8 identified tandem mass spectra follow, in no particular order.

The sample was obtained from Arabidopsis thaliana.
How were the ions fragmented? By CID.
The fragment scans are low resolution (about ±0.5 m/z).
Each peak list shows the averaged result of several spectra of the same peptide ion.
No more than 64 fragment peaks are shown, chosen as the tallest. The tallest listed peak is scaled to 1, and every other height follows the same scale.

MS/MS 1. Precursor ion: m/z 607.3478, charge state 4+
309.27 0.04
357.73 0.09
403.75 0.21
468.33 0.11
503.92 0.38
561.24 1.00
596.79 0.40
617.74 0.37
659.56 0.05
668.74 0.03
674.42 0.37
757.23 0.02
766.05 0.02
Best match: [iTRAQ8plex]-VVNPFFALLDAEFAHK[iTRAQ8plex]
Estimated probability: 90%
Annotation:
* 309.27 = b3++
* 357.73 = b4++
* 403.75 = y4++
* 468.33 = y5++
* 503.92 = y6++
* 561.24 = y7++
* 596.79 = b8++
* 617.74 = y8++
* 659.56 = y3
* 674.42 = y9++

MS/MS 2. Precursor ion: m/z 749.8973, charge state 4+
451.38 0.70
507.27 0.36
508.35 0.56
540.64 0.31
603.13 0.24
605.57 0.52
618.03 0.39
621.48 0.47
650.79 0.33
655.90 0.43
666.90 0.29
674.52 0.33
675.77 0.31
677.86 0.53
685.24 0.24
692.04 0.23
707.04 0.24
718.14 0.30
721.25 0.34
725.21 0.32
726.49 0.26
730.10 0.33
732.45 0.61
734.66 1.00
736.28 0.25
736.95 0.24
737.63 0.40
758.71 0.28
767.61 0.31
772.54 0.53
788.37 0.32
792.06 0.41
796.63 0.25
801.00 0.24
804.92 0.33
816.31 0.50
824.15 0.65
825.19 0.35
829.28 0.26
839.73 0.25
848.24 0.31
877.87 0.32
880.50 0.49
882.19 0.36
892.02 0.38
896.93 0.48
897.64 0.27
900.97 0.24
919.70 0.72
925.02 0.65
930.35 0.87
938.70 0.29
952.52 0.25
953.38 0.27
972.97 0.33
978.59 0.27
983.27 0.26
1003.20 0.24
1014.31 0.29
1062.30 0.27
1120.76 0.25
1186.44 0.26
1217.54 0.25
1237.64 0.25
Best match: [iTRAQ8plex]-TQAWSDEDLLDALNQLEEGLK[iTRAQ8plex]
Estimated probability: 90%
Annotation:
* 451.38 = y1
* 605.57 = b3
* 621.48 = y3
* 732.45 = b10++
* 758.71 = y11-H2O++
* 767.61 = y11++
* 824.15 = y12++
* 880.50 = y13++
* 882.19 = b13++
* 1120.76 = y7
* 1217.54 = b19++ or y8-NH3
* 1237.64 = b8

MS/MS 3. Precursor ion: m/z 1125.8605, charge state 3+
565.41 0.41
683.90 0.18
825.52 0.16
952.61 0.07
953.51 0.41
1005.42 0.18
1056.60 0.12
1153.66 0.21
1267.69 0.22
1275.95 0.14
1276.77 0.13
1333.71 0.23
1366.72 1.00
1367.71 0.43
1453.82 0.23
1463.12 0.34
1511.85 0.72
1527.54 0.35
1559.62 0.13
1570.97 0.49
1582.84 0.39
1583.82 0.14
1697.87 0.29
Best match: [iTRAQ8plex]-EAEDGFLSNVSEDTDEMFDDLFNK[iTRAQ8plex]
Estimated probability: 90%
Annotation:
* 565.41 = y2
* 683.90 = b10++
* 825.52 = y4
* 953.51 = b6
* 1005.42 = y14++
* 1153.66 = b8
* 1267.69 = b9
* 1275.95 = b20++
* 1333.71 = y8
* 1366.72 = b10
* 1367.71 = b10 isotope
* 1453.82 = b11
* 1463.12 = b23++
* 1582.84 = b12
* 1583.82 = b12 isotope
* 1697.87 = b13

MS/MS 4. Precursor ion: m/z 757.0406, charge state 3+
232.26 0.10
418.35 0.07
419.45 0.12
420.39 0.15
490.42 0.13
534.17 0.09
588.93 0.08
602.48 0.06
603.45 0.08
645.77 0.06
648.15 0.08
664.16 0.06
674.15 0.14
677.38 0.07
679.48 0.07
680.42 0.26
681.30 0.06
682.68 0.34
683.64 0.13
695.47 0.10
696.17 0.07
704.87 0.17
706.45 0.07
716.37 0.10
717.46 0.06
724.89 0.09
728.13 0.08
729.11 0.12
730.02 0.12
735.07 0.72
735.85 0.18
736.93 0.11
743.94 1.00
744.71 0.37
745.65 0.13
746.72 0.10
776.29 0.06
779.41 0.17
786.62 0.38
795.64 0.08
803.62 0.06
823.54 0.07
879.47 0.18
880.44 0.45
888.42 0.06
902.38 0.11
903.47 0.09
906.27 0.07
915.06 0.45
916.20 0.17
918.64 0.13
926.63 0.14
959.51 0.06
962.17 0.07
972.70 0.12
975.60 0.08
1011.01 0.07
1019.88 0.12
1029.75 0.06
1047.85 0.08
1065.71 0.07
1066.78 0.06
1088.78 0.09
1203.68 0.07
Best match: [iTRAQ8plex]-GTGADVIGLDWTVDM[Oxidation]ADGR
Estimated probability: 90%
Annotation:
* 232.26 = y2
* 418.35 = y4
* 534.17 = y9++
* 602.48 = b10++
* 648.15 = y11++
* 680.42 = y6
* 681.30 = y6 isotope
* 695.47 = b11++
* 706.45 = b5
* 779.41 = y7
* 786.62 = b13-H2O++
* 795.64 = b13++
* 880.44 = y8
* 918.64 = b7
* 926.63 = b15++
* 962.17 = b16++
* 975.60 = b8
* 1019.88 = b17++
* 1088.78 = b9
* 1203.68 = b10

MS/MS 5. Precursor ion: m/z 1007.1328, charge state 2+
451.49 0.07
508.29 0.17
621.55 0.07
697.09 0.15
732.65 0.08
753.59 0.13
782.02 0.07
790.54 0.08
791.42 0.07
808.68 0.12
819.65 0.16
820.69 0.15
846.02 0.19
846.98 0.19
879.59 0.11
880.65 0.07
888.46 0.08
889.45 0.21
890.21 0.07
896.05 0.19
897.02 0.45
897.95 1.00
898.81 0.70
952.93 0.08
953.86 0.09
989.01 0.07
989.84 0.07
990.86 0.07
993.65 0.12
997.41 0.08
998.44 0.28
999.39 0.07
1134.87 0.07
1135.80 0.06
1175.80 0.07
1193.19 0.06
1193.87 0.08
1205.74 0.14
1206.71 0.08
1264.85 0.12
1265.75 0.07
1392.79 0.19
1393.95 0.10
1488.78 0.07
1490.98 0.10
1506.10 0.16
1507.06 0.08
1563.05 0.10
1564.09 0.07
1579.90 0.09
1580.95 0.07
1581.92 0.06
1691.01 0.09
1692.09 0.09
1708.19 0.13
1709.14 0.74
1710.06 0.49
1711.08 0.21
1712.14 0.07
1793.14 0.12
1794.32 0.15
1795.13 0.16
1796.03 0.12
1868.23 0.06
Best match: [iTRAQ8plex]-AK[iTRAQ8plex]ANSLAQLGK[iTRAQ8plex]
Estimated probability: 99%
Annotation:
* 451.49 = y1
* 508.29 = y2
* 621.55 = y3
* 697.09 = b8++
* 753.59 = b9++
* 782.02 = b10++
* 790.54 = b2-H2O
* 808.68 = b2
* 819.65 = y10++
* 879.59 = b3
* 880.65 = b3 isotope
* 993.65 = b4
* 998.44 = parent-H2O++
* 1134.87 = y8
* 1135.80 = y8 isotope
* 1175.80 = b6-H2O
* 1193.87 = b6
* 1205.74 = y9
* 1206.71 = y9 isotope
* 1264.85 = b7
* 1265.75 = b7 isotope
* 1392.79 = b8
* 1393.95 = b8 isotope
* 1488.78 = b9-NH3
* 1506.10 = b9
* 1507.06 = b9 isotope
* 1563.05 = b10
* 1564.09 = b10 isotope

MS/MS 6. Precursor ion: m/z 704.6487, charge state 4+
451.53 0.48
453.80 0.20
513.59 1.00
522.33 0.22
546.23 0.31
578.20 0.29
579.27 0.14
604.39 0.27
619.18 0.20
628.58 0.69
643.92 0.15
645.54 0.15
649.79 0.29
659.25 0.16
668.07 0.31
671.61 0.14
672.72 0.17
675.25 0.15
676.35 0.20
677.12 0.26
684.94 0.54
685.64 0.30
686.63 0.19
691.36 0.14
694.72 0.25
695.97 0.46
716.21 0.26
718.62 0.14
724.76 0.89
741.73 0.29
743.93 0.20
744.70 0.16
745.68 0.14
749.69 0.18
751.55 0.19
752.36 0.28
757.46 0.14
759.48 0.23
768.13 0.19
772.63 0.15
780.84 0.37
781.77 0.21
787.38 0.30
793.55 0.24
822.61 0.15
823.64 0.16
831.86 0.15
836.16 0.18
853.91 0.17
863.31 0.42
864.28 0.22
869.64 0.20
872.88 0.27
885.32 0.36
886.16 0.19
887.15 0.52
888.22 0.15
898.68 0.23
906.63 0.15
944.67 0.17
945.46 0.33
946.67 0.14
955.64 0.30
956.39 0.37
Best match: [iTRAQ8plex]-AVVANFNADQLLTERPQVSALVR
Estimated probability: 99%
Annotation:
* 513.59 = y9++
* 628.58 = y11++
* 645.54 = b4
* 684.94 = y12++
* 724.76 = b11++ or y19+++
* 741.73 = y13++
* 759.48 = b5
* 780.84 = b12++
* 863.31 = y15++
* 869.64 = y8
* 887.15 = b14-H2O++
* 898.68 = y16++
* 906.63 = b6
* 955.64 = y17++

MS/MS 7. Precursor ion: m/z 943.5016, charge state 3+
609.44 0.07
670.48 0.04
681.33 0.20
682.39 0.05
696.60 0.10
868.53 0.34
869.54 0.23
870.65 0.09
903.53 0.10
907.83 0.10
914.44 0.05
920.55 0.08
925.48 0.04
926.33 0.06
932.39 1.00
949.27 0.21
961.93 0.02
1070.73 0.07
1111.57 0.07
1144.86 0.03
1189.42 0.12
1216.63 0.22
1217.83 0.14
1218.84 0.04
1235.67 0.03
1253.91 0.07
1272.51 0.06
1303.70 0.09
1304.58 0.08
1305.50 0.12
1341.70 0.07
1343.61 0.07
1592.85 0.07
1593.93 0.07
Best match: [iTRAQ8plex]-M[Oxidation]AFFDPSRPQDFLFISGTK[iTRAQ8plex]
Estimated probability: 90%
Annotation:
* 609.44 = y3
* 670.48 = b3
* 696.60 = y4
* 914.44 = b5-H2O
* 932.39 = b5
* 949.27 = y14++
* 1189.42 = y18++ or b18++
* 1216.63 = y8
* 1217.83 = y8 isotope
* 1272.51 = b8

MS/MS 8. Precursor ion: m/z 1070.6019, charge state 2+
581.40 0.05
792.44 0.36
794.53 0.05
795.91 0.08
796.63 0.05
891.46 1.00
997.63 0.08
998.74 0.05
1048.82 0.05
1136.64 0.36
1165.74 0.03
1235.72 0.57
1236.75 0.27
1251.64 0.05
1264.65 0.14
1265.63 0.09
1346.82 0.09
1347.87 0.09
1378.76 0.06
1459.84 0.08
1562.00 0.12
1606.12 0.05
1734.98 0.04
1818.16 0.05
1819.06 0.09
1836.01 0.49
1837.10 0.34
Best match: [iTRAQ8plex]-C[Carbamidomethyl]DVIVINMPLTEK[iTRAQ8plex]
Estimated probability: 90%
Annotation:
* 792.44 = b4
* 794.53 = y4
* 891.46 = b5
* 1136.64 = y7
* 1346.82 = b9
* 1347.87 = b9 isotope
* 1459.84 = b10